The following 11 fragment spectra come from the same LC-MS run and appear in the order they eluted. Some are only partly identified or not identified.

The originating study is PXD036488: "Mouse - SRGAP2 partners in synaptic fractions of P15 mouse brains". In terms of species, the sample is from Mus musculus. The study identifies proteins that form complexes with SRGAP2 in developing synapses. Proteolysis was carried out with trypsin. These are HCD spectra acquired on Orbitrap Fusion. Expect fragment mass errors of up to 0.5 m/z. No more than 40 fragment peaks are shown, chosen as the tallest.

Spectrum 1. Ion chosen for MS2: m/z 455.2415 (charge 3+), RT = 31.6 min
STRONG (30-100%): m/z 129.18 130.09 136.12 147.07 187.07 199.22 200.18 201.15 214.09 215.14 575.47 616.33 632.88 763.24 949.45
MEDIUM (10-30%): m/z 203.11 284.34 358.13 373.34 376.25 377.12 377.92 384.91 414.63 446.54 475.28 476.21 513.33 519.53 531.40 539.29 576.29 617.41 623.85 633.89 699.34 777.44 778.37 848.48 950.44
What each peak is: none made
Possible peptides: unidentified

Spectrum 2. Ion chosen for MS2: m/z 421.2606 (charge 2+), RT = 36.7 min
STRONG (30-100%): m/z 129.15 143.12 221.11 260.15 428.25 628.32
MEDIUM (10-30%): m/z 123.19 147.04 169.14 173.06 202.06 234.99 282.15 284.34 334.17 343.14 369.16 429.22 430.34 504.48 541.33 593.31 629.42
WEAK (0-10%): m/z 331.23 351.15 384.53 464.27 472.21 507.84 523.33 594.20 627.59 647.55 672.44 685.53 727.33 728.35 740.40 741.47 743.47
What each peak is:
147.04 y(1)
260.15 y(2)
331.23 y(3)
428.25 y(4)
541.33 y(5)
628.32 y(6)
727.33 y(7)
129.15 y(1)-H2O
523.33 y(5)-H2O
429.22 y(4) isotope
629.42 y(6) isotope
728.35 y(7) isotope
Possible peptides: {"GGVSLPALK": "confident, 98%"}
Modified residues: none
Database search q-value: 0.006
Residues whose order the peaks leave open: none

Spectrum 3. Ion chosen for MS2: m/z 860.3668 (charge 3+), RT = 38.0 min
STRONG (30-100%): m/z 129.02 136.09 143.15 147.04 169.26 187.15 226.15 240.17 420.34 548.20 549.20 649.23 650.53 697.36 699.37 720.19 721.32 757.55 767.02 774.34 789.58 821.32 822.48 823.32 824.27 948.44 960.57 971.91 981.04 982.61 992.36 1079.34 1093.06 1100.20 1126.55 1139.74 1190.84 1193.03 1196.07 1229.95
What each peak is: none made
Possible peptides: unidentified

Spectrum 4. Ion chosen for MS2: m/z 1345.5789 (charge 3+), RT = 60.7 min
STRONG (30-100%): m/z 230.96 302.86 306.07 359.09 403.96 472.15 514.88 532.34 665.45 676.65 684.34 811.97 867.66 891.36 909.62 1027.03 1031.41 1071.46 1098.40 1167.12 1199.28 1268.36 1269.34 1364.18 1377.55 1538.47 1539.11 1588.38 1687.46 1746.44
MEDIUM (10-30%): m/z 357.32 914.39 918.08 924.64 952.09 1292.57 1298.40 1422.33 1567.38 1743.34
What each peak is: none made
Possible peptides: unassigned

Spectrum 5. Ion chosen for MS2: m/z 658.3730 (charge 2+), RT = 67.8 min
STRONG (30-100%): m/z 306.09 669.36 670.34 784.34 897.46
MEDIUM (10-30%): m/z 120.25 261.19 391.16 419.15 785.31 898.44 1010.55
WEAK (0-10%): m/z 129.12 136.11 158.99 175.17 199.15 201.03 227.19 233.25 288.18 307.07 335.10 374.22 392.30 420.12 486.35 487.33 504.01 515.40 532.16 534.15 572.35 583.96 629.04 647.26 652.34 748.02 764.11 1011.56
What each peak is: none made
Possible peptides: unassigned

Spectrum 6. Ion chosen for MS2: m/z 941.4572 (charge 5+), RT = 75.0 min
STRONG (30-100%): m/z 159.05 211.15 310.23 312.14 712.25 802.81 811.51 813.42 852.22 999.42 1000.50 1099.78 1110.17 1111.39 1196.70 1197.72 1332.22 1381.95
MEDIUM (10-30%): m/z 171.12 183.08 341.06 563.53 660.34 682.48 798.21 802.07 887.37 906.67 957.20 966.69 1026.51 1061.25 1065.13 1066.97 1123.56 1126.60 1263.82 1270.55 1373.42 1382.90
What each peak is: none made
Possible peptides: no peptide assigned

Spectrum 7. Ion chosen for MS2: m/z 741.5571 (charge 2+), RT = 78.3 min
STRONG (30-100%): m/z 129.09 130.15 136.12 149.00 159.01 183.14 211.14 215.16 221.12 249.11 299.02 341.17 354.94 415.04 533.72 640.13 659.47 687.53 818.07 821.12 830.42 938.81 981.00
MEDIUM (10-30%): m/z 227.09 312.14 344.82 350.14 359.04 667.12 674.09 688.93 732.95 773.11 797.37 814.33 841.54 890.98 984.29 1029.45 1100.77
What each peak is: none made
Possible peptides: not identified

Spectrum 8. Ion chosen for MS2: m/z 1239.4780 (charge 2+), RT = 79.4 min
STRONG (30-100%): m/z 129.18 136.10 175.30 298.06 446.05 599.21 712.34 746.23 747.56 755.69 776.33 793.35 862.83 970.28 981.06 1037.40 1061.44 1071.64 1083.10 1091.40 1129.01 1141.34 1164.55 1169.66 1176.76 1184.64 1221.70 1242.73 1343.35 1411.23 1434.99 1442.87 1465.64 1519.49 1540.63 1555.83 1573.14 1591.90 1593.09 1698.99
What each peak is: none made
Possible peptides: unassigned

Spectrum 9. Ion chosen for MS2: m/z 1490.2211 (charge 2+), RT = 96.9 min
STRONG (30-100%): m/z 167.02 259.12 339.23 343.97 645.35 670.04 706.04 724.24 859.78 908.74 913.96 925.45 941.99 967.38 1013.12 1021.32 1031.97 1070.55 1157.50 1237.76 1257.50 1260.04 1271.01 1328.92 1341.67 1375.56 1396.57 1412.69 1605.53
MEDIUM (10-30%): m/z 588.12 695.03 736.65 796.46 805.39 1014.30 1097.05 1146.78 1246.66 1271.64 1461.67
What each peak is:
588.12 y(6)
645.35 y(7)
1070.55 y(12)
1157.50 y(13)
1341.67 y(15)
1412.69 y(16)
724.24 b(6)
259.12 y(2)-NH3
Possible peptides: {"MTTFQDSELSGELQAALSGPAEAGAAAVEK": "probable, 90%"}
Modified residues: none
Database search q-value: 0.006
From protein: Caskin-1 (Caskin1, Q6P9K8)
Residues whose order the peaks leave open: M1-D6, S7-Q14, A16-L17, G19-A23, A25-K30

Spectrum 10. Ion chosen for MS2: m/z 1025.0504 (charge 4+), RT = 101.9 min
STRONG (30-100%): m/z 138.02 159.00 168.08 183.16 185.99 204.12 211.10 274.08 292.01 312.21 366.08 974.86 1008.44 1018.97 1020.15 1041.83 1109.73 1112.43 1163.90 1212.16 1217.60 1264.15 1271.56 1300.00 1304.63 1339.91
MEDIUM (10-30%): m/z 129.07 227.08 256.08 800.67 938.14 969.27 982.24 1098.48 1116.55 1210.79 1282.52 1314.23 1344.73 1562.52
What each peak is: none made
Possible peptides: none found

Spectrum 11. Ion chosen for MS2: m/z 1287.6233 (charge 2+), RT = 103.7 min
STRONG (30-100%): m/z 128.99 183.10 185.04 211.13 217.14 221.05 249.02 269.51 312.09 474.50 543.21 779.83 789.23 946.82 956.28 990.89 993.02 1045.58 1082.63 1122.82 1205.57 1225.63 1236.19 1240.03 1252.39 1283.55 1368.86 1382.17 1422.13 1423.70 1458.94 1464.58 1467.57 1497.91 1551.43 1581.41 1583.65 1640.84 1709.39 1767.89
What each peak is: none made
Possible peptides: unidentified